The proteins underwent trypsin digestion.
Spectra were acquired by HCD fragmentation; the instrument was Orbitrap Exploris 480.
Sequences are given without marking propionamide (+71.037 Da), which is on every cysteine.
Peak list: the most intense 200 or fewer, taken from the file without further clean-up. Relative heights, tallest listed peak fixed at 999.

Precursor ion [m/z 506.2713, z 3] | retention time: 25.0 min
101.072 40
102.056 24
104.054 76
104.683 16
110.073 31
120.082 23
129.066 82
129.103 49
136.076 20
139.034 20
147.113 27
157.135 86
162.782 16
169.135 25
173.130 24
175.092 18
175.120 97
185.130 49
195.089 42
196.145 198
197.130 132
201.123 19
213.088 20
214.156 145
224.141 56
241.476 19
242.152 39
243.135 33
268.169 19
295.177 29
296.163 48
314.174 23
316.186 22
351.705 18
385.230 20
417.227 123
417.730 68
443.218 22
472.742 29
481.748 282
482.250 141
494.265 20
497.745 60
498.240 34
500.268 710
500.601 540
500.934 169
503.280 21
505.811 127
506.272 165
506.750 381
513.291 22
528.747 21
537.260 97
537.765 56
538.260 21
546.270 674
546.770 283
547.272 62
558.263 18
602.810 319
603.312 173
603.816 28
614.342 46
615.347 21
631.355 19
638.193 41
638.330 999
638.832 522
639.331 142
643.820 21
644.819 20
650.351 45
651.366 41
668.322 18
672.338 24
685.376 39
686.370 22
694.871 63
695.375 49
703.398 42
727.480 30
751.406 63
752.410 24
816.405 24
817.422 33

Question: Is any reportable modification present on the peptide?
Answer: The answer is no.

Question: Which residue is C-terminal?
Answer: R = arginine.

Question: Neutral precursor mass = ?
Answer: By the relation M = (m/z − 1.00728) × 3, M is 1515.792 Da.

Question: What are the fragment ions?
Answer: 175.120 (y1), 316.186 (y5²⁺), 351.705 (y6²⁺), 417.227 (y7²⁺), 481.748 (y8²⁺), 546.270 (y9²⁺), 602.810 (y10²⁺), 638.330 (y11²⁺), 694.871 (y12²⁺), 242.152 (b2), 385.230 (y3-NH3), 513.291 (y4-NH3), 614.342 (y5-NH3), 685.376 (y6-NH3), 472.742 (y8-H2O²⁺), 537.260 (y9-H2O²⁺), 224.141 (b2-H2O), 295.177 (b3-H2O), 296.163 (b3-NH3), 101.072 (a1), 214.156 (a2), 500.268 (prec-H2O³⁺), 506.272 (prec³⁺), 157.135 (internal IA-CO), 185.130 (internal IA), 243.135 (internal LE), 314.174 (internal ALE), 443.218 (internal ALEE), 102.056 (imm E), 104.054 (imm M), 417.730 (y7²⁺ isotope), 482.250 (y8²⁺ isotope), 500.601 (prec-H2O³⁺ isotope), 500.934 (prec-H2O³⁺ 2nd isotope), 537.765 (y9-H2O²⁺ isotope), 546.770 (y9²⁺ isotope), 547.272 (y9²⁺ 2nd isotope), 603.312 (y10²⁺ isotope), 603.816 (y10²⁺ 2nd isotope), 615.347 (y5-NH3 isotope), 638.832 (y11²⁺ isotope), 639.331 (y11²⁺ 2nd isotope), 695.375 (y12²⁺ isotope)

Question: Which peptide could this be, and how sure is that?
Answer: {"QIALEEMATQARR": "almost certain, 99%"}

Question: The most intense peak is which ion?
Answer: The peak at m/z 638.330 comes from y11²⁺, that is, the last 11 residues (ALEEMATQARR), charge 2+.

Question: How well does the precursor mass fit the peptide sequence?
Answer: Using the theoretical m/z of 506.2682, one obtains an error of +6.1 ppm.

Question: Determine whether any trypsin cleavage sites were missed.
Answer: Missed cleavages: 1; C-terminal to R12.

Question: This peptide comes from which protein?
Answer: UPF0145 protein SAMN02745219_00962 (SAMN02745219_00962, A0A1M6DLC1, Desulfofundulus thermosubterraneus), residues 59 to 71.